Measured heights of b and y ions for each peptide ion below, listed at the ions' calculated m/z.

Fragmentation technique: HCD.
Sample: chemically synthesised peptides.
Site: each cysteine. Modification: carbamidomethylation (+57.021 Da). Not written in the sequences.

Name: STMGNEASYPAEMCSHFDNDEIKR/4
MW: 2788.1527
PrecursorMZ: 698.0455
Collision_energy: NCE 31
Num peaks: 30
175.1190 24 y1
189.0870 14 b2
297.1506 2 y7+++
303.2139 6 y2
377.1489 3 b4
416.2980 6 y3
491.1919 3 b5
518.7565 3 y8++
545.3406 13 y4
587.2860 6 y9++
616.9383 49 y15+++
620.2344 8 b6
630.8020 6 y10++
671.2927 4 y16+++
691.2715 3 b7
710.8173 12 y11++
774.4105 14 y6
776.3376 22 y12++
778.3036 4 b8
840.8589 25 y13++
876.3774 34 y14++
889.4374 14 y7
924.9038 100 y15++
1006.4355 6 y16++
1036.5059 16 y8
1049.9515 7 y17++
1085.4701 3 y18++
1173.5647 7 y9
1260.5967 8 y10
1420.6274 6 y11

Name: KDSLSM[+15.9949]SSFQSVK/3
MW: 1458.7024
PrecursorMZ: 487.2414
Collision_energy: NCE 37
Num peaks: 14
147.1128 100 y1
244.1292 47 b2
246.1812 30 y2
304.6738 6 y5++
331.1612 38 b3
333.2133 72 y3
444.2453 77 b4
461.2718 40 y4
531.2773 32 b5
608.3402 89 y5
657.3057 4 b12++
678.3127 11 b6
695.3723 45 y6
782.4043 60 y7

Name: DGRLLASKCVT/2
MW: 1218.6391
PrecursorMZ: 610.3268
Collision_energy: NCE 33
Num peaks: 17
120.0655 4 y1
219.1339 8 y2
329.1568 5 b3
379.1646 12 y3
421.2481 5 b8++
442.2408 5 b4
501.2635 100 b9++
507.2596 4 y4
550.7977 55 b10++
552.8134 19 y10++
555.3250 17 b5
594.2916 3 y5
626.3621 28 b6
665.3287 3 y6
713.3940 27 b7
841.4890 52 b8
1001.5197 5 b9

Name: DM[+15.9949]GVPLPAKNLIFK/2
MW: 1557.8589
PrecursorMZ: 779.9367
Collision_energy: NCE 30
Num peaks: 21
147.1128 17 y1
263.0696 22 b2
294.1812 15 y2
320.0911 59 b3
407.2653 2 y3
419.1595 33 b4
465.7922 15 y8++
516.2123 2 b5
570.8606 19 y10++
576.8077 2 b11++
629.2963 5 b6
634.3923 5 y5
648.9055 5 y12++
722.4232 11 y13++
762.4872 3 y6
930.5771 35 y8
1043.6611 4 y9
1140.7140 100 y10
1152.6082 3 b11
1265.6923 4 b12
1296.8038 2 y12